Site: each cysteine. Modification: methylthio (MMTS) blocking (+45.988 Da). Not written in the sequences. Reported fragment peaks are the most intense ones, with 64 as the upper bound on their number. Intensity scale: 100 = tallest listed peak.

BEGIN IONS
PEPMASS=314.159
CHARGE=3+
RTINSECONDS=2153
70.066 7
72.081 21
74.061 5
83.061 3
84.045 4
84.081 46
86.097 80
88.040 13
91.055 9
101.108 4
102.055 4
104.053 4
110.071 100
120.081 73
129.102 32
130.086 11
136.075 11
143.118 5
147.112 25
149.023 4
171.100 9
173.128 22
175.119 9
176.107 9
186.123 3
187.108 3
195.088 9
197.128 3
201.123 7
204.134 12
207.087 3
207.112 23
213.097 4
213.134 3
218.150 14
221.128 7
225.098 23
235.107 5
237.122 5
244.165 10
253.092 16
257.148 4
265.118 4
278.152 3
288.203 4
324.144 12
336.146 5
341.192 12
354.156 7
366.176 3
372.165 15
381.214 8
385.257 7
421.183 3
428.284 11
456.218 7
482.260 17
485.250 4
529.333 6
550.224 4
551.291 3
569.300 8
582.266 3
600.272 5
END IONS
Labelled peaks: y1 +K = 147.112 | y1 2+ = 74.061 | y2 +G = 204.134 | y3 +H = 341.192 | y3 2+ = 171.100 | y4 +D = 456.218 | y5 +L = 569.300 | b2 +HS = 225.098 | b3 +F = 372.165 | b4 +L = 485.250 | b5 +D = 600.272 | y1-H2O = 129.102 | y1-NH3 = 130.086 | y2-H2O = 186.123 | y2-NH3 = 187.108 | y5-H2O = 551.291 | b2-H2O = 207.087 | b3-H2O = 354.156 | b5-H2O = 582.266 | HG internal = 195.088 | SF-CO internal = 207.112 | SF internal = 235.107 | DH internal = 253.092 | LDH internal = 366.176 | immonium K-NH3 = 84.081 | immonium L/I = 86.097 | immonium D = 88.040 | immonium K = 101.108 | immonium H = 110.071 | immonium F = 120.081
Sequence: HSFLDHGK
Estimated confidence: 0.99
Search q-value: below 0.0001
From protein: Probable alpha-1,6-mannosyltransferase MNN11 (MNN11, P46985)
Location: 141-148
Protein's organism: Saccharomyces cerevisiae
Order not shown by the fragments: H1-S2

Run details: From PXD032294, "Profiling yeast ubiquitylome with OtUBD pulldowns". The sample under study is from Saccharomyces cerevisiae. Conditions of this sample: material: whole cell lysate, affinity pulldown eluate; medium: YPD; time: mid-exponential phase. Protein digestion was performed with trypsin. The instrument used was Q Exactive.